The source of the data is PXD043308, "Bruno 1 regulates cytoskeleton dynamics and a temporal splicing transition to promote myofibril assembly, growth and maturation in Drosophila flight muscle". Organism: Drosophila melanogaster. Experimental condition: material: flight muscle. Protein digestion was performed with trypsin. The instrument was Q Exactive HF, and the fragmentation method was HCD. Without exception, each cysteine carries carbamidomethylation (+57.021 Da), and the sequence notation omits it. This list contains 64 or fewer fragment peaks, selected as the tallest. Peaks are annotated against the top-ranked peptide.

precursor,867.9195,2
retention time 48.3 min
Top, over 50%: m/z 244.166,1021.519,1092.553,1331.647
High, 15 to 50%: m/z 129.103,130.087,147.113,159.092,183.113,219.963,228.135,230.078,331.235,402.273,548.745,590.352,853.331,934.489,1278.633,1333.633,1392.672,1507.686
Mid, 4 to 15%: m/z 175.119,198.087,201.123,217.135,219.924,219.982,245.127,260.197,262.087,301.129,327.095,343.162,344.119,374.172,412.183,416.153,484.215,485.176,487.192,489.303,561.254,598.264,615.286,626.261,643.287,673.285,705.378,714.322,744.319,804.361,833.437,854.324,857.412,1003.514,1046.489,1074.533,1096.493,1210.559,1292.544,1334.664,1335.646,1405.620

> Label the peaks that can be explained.
y_1-18 (129.10); y_1-17 (130.09); y_1 (147.11); immonium W (159.09); b_2 (228.14); ND internal (230.08); y_2 (260.20); GGW internal (301.13); y_3 (331.24); b_3 (343.16); NDGG internal (344.12); y_4 (402.27); y_5 (489.30); y_6 (590.35); a_6 (615.29); b_6-17 (626.26); b_6 (643.29); y_7 (705.38); b_7 (714.32); y_8 (833.44); y_9 (934.49); y_10-18 (1003.51); y_10 (1021.52); y_11 (1092.55); y_12 (1278.63); y_13 (1335.65); y_14 (1392.67)

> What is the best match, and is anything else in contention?
#1 LNDGGWASTQDTSAALK (confidence 0.99)

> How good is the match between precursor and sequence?
Theoretical m/z 867.9183; mass error +1.4 ppm.